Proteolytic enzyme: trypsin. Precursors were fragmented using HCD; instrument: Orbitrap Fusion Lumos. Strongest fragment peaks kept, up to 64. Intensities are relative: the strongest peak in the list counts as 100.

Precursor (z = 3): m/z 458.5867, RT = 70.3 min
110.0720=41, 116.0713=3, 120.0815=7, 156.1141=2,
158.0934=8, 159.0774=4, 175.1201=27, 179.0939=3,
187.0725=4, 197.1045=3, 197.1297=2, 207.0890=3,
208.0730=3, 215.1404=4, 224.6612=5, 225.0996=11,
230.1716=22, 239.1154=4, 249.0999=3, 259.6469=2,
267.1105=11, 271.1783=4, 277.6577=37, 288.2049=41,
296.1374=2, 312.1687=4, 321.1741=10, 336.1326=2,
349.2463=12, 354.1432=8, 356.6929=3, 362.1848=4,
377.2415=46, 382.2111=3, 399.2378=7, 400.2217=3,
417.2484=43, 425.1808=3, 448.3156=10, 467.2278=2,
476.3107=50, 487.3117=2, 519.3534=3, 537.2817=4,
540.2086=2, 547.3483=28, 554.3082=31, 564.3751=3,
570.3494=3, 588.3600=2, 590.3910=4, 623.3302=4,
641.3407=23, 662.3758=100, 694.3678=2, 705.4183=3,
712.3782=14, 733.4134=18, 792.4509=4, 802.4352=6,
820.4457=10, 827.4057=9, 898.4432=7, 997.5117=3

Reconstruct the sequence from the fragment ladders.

Precursor m/z 458.5867, charge 3+, neutral mass 1372.738 Da.

y ladder, starting at 19.018 for water plus a proton, read from the C-terminus:
y1 175.1201: +156.1023 = R
y2 288.2049: +113.0848 = L/I
y3 417.2484: +129.0435 = E
y4 554.3082: +137.0598 = H
y5 641.3407: +87.0325 = S
y6 712.3782: +71.0375 = A
y7 827.4057: +115.0275 = D
y8 898.4432: +71.0375 = A
y9 997.5117: +99.0685 = V
The gap from the last y ion to the whole peptide (MH+) is 376.23, which corresponds to F with the terminal +229.16

Take a proton (1.007) as the start and read the b series from the N-terminus:
b1 377.2415: +376.2342 = F with the terminal +229.16
b2 476.3107: +99.0692 = V
b3 547.3483: +71.0376 = A
b4 662.3758: +115.0275 = D
b5 733.4134: +71.0376 = A
b6 820.4457: +87.0323 = S

For the matched peptide, [+229.1629]-FVADASHELR, the calculated mass is 1372.730 Da. The ladders do not distinguish L from I.

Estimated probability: 99%
Peak assignments:
Imm-H 110.0720
Imm-F 120.0815
y1-NH3 158.0934
int AS 159.0774
y1 175.1201
int AD 187.0725
int SH-CO 197.1045
int SH-H2O 207.0890
int SH 225.0996
cleaved tag 230.1716
int HE-CO 239.1154
int HE-H2O 249.0999
int HE 267.1105
y2-NH3 271.1783
y4 2+ 277.6577
y2 288.2049
int ASH 296.1374
y5-H2O 2+ 312.1687
y5 2+ 321.1741
int SHE-H2O 336.1326
a1 349.2463
int SHE 354.1432
y6 2+ 356.6929
b1 377.2415
y3-H2O 399.2378
y3-NH3 400.2217
y3 417.2484
int ASHE 425.1808
a2 448.3156
int SHEL 467.2278
b2 476.3107
a3 519.3534
y4-NH3 537.2817
b3 547.3483
y4 554.3082
y5-H2O 623.3302
y5 641.3407
b4 662.3758
y6-H2O 694.3678
a5 705.4183
y6 712.3782
b5 733.4134
a6 792.4509
b6-H2O 802.4352
b6 820.4457
y7 827.4057
y8 898.4432
y9 997.5117